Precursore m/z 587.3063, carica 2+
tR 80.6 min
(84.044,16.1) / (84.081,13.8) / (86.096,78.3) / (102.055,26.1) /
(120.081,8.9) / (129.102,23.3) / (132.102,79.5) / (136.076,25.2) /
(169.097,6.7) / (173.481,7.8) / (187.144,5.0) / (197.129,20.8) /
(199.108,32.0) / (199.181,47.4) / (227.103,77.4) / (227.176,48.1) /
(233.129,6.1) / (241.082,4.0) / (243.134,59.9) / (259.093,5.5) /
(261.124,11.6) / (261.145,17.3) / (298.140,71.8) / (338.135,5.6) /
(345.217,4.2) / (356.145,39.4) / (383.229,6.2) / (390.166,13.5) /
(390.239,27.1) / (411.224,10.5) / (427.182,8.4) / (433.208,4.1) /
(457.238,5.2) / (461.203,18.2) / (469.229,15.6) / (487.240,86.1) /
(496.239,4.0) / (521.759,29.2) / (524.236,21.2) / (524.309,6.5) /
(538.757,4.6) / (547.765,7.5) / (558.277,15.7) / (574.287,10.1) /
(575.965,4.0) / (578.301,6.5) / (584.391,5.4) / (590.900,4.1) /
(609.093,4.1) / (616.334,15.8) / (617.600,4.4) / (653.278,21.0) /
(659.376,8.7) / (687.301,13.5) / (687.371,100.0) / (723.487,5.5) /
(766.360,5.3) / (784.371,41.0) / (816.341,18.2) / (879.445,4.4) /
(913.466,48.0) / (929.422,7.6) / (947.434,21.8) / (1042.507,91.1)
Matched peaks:
  132.102 y1
  261.145 y2
  487.240 y4
  558.277 y5
  784.371 y7
  947.434 y8
  227.176 b2
  390.239 b3
  616.334 b5
  687.371 b6
  913.466 b8
  1042.507 b9
  243.134 y2-H2O
  469.229 y4-H2O
  766.360 y7-H2O
  929.422 y8-H2O
  199.181 a2
  659.376 a6
  578.301 precursor-H2O(2+)
  169.097 AP internal
  199.108 PE-CO internal
  227.103 PE internal
  233.129 YP-CO internal
  241.082 EE-H2O internal
  259.093 EE internal
  261.124 YP internal
  298.140 PEA internal
  338.135 PEE-H2O internal
  356.145 PEE internal
  390.166 YPE internal
  427.182 EAPE internal
  461.203 YPEA internal
  524.236 PEAPE internal
  653.278 PEAPEE internal
  84.044 imm(E-H2O)
  86.096 imm(L/I)
  102.055 imm(E)
  136.076 imm(Y)
Possible identities: {"IIYPEAPEEL": 0.99}
Modified residues: none
Calculated monoisotopic mass: 1172.5965 Da
Mass error: +1.3 ppm
Share of listed intensity explained: 84%
Protein's organism: Homo sapiens
Observed mass: 1172.598 Da

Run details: This sample is of Homo sapiens origin. Experimental condition: run type: fraction series; strain: SK-N-MC expressing HLA-A*02:01; material: cells; health: Ewing sarcoma; treatment: interferon gamma; dose: 100 IU/mL; time: 24 h; extract: HLA class I peptides (bb7.2 immunoprecipitation); fraction: 1. Keep in mind that nobody digested this sample with a protease before measuring it. Instrument = Orbitrap Fusion; fragmentation = HCD.